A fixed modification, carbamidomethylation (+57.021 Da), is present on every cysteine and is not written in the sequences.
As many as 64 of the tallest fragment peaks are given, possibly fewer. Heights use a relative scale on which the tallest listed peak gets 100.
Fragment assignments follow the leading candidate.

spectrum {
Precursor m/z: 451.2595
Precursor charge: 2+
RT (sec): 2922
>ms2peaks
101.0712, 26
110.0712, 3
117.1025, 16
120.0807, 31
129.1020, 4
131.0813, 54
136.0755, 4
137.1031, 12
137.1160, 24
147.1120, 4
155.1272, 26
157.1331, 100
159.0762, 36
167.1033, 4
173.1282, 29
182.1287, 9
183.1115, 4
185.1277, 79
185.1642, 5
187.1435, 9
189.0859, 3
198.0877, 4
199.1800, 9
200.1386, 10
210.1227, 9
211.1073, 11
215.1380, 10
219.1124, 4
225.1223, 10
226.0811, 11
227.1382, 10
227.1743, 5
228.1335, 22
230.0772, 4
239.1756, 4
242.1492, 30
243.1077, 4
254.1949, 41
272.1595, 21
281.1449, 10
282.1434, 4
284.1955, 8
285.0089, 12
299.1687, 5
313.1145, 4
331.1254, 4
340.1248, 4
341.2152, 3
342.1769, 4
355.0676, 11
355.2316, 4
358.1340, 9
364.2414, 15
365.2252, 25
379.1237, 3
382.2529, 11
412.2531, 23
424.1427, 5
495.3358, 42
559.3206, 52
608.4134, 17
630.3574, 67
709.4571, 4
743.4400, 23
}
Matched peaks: {"185.1277": "y1", "299.1687": "y2", "412.2531": "y3", "559.3206": "y4", "630.3574": "y5", "743.4400": "y6", "159.0762": "b2", "272.1595": "b3", "282.1434": "y2-17", "131.0813": "a2", "120.0807": "imm(F)"}
Best match: SALAFLNR(+10)
Certainty: firm
Precursor mass error: -1.4 ppm | Bonds covered: 6 of 7 | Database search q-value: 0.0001 | Source protein: Rac GTPase-activating protein 1 (RACGAP1, Q9H0H5) | Position in protein: 123-130 | Order taken from the database: S1-A2

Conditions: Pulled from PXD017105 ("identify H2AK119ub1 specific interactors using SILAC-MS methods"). The specimen is from Homo sapiens. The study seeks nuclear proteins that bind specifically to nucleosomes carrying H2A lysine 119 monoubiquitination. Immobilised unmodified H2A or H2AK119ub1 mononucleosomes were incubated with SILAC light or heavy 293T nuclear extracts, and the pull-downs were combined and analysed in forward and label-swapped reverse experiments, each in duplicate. Experimental condition: strain: HEK293T; material: nuclear extract pull-down; extract: mononucleosome pull-down, in-gel digest; bait: H2AK119ub1 mononucleosome and unmodified H2A mononucleosome mixed. Enzyme: trypsin. Recorded with HCD fragmentation (instrument: Q Exactive).